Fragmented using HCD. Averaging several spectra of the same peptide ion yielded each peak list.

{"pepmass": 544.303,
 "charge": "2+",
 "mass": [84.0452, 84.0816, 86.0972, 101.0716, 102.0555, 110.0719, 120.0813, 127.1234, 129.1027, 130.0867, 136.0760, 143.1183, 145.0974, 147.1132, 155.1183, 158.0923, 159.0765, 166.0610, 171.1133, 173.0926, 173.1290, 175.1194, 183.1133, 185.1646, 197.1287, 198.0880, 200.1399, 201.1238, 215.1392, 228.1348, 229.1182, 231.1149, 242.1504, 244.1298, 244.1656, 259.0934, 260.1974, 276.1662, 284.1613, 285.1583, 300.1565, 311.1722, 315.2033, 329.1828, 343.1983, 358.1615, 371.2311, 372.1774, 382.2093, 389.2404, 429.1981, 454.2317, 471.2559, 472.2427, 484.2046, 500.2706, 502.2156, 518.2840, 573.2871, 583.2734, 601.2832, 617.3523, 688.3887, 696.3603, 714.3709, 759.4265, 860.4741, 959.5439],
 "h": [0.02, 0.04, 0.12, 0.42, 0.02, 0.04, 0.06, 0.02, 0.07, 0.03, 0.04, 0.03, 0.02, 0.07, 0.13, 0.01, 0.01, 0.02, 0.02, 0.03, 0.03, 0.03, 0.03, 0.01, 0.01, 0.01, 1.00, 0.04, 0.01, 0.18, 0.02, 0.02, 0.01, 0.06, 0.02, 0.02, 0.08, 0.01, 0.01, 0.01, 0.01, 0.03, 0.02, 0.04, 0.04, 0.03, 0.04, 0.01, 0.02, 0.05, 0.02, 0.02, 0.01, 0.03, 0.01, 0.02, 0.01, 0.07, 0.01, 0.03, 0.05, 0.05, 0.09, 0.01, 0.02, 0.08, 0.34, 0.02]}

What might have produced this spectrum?
[+57.0215]-AVTAAVEELK
Confidence: very strong, 99%
Not ruled out: n/a

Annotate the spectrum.
  200.1399 a2
  101.0716 a1
  860.4741 y8
  228.1348 b2
  86.0972 L/I immonium
  688.3887 y6
  759.4265 y7
  260.1974 y2
  129.1027 y1-18
  147.1132 y1
  518.2840 y4
  244.1298 int TAA
  617.3523 y5
  389.2404 y3
  84.0816 K-17 immonium
  371.2311 y3-18
  329.1828 b3
  343.1983 int VTAA
  201.1238 int VT
  173.0926 int TA
  173.1290 int VT-28
  183.1133 int VT-18
  130.0867 y1-17
  143.1183 int AV-28
  311.1722 b3-18
  358.1615 int VEE
  171.1133 int AV
  84.0452 E-18 immonium
  145.0974 int TA-28
  429.1981 int AVEE
  382.2093 b4-18
  259.0934 int EE
  959.5439 y9
  102.0555 E immonium
  500.2706 y4-18
  229.1182 int VE
  471.2559 b5
  372.1774 int EEL
  300.1565 int AVE
  242.1504 int AAV

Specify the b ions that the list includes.
b2, b3 and b5.

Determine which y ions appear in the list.
y1, y2, y3, y4, y5, y6, y7, y8 and y9.

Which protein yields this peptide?
Chaperonin GroEL (groEL, P0A6F5), residues 123 to 132.

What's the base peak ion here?
The peak at m/z 200.1399 is the ion a2, which here means the first 2 residues (AV), charge 1+, minus CO.